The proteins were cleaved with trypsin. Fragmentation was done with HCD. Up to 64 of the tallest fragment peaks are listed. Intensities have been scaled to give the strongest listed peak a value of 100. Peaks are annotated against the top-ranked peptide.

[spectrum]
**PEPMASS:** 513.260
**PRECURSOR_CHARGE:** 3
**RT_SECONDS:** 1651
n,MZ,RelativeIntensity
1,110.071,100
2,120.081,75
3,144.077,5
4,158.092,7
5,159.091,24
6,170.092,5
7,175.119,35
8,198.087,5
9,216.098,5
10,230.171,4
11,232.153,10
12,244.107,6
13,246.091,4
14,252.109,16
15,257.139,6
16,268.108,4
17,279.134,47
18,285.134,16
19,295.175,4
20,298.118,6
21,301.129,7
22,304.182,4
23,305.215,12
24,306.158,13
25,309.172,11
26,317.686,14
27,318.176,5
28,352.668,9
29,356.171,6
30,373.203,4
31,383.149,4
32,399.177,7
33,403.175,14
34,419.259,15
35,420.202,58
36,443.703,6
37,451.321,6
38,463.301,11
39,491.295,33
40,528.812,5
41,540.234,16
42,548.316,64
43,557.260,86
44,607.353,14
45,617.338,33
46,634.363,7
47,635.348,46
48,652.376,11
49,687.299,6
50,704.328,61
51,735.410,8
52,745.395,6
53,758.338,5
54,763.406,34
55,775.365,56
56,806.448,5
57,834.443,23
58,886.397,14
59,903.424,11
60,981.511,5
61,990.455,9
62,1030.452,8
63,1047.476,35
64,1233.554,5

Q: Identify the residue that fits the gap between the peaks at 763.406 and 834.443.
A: A difference of 71.037 is observed; it matches alanine (A), residue mass 71.037.

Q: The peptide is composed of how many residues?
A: The peptide has 10 residues.

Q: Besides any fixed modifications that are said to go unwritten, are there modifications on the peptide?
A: Yes, it carries a TMTpro tag on the N-terminus.

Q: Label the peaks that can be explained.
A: y1 (175.12) | y2 (306.16) | y3 (420.20) | y4 (557.26) | y4(2+) (279.13) | y5 (704.33) | y5(2+) (352.67) | y6 (775.37) | y7 (903.42) | y8 (990.46) | y9 (1047.48) | b1 (491.30) | b2 (548.32) | b3 (635.35) | b4 (763.41) | b5 (834.44) | b6 (981.51) | y1-NH3 (158.09) | y3-NH3 (403.18) | y4-NH3 (540.23) | y5-NH3 (687.30) | y6-NH3 (758.34) | y7-NH3 (886.40) | y7-NH3(2+) (443.70) | y9-NH3 (1030.45) | b3-H2O (617.34) | b4-H2O (745.40) | a1 (463.30) | a3 (607.35) | a4 (735.41) | a5 (806.45) | SQ-H2O internal (198.09) | SQ internal (216.10) | NM internal (246.09) | HN internal (252.11) | FH-CO internal (257.14) | FH internal (285.13) | AFH internal (356.17) | HNM internal (383.15) | FHN internal (399.18) | imm(H) (110.07) | imm(F) (120.08) | imm(W) (159.09) | intact tag (305.22)

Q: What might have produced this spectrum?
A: (+304.21)-WGSQAFHNMR - firm

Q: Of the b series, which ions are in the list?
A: b1, b2, b3, b4, b5 and b6.

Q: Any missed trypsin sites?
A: Zero missed sites.

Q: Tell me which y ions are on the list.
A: y1, y2, y3, y4, y5, y6, y7, y8 and y9.